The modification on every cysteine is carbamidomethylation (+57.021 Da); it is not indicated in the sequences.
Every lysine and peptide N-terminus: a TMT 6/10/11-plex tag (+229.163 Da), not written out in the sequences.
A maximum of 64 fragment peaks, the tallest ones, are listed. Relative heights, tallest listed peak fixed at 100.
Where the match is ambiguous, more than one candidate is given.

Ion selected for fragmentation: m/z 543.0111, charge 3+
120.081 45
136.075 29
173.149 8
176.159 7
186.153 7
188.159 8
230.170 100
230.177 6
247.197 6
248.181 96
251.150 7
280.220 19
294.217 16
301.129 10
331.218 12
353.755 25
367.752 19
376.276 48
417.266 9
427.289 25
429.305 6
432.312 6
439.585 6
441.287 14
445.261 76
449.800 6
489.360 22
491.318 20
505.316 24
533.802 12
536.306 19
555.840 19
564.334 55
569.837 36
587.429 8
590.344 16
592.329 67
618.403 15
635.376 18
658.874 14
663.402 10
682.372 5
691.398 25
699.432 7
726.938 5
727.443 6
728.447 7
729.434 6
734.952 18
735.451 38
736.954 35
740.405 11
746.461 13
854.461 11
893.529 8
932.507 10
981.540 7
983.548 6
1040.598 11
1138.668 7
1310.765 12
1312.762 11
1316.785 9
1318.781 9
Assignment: KFFQEIK
Conf.: 99%
Close rivals: n/a
PTMs: only the fixed ones; Elemental formula: C70[13C]12H130N13[15N]3O17; Calculated mass: 1626.0113 Da; Precursor error: +0.1 ppm; Intensity explained: 32%; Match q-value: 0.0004; Observed mass: 1626.011 Da; Order not shown by the fragments: none
Matched peaks:
y1 +K: 376.28
y2 +I: 489.36
y3 +E: 618.40
y4 +Q: 746.46
y5 +F: 893.53
y6 +F: 1040.60
b1 +K: 587.43
b1(2+): 294.22
b2(2+) +F: 367.75
b3(2+) +F: 441.29
b4(2+) +Q: 505.32
b5 +E: 1138.67
b5(2+): 569.84
y4-H2O: 728.45
y4-NH3: 729.43
Imm-F: 120.08
whole tag: 230.17

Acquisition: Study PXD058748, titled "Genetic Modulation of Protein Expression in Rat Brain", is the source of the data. The sample was prepared from Rattus norvegicus. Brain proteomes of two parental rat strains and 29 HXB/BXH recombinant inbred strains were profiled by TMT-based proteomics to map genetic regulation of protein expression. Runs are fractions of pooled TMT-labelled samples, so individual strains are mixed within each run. The sample: material: whole brain. The protease here was trypsin. Precursors were fragmented using HCD; instrument: Orbitrap Fusion.